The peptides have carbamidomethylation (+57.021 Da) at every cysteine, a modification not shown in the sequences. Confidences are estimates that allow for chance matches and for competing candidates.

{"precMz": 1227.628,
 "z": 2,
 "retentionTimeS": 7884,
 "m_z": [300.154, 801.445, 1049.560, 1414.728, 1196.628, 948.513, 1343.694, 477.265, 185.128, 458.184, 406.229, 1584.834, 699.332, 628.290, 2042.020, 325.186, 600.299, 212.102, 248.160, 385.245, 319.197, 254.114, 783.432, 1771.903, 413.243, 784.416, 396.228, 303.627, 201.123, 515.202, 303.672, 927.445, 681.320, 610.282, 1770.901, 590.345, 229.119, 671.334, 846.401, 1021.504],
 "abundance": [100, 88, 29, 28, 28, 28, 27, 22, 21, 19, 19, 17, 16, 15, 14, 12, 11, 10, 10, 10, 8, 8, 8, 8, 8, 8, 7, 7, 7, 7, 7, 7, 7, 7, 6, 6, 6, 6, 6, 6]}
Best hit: ALDLPSSGEGLAFFTFPNIASATK
Conf.: very high
Could also be: none close
Mods: none
Molecular formula: C113H172N26O35
Intensity explained: 84%
Cleavages seen: 17 of 23
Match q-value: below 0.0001
Protein match: Heme oxygenase 1 (HMOX1, P09601)
Precursor neutral mass: 2453.241 Da
Fragment annotation: 248.160 -> y2, 319.197 -> y3, 406.229 -> y4, 477.265 -> y5, 590.345 -> y6, 801.445 -> y8, 948.513 -> y9, 1049.560 -> y10, 1196.628 -> y11, 1343.694 -> y12, 1414.728 -> y13, 1584.834 -> y15, 1770.901 -> y17, 2042.020 -> y20, 1021.504 -> y20++, 185.128 -> b2, 300.154 -> b3, 413.243 -> b4, 927.445 -> b10, 783.432 -> y8-H2O, 784.416 -> y8-NH3, 385.245 -> a4, 201.123 -> int LD-CO, 212.102 -> int PN, 229.119 -> int LD, 325.186 -> int PNI, 458.184 -> int PSSGE, 1771.903 -> y17 iso1

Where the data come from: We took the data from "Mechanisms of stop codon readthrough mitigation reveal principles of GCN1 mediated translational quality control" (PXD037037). The study covers Caenorhabditis elegans and Homo sapiens. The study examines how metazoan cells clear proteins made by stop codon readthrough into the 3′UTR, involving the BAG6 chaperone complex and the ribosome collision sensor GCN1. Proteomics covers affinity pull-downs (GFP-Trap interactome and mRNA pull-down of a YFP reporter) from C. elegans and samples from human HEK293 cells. The sample was digested using trypsin. MS2 spectra: HCD, acquired on Q Exactive HF.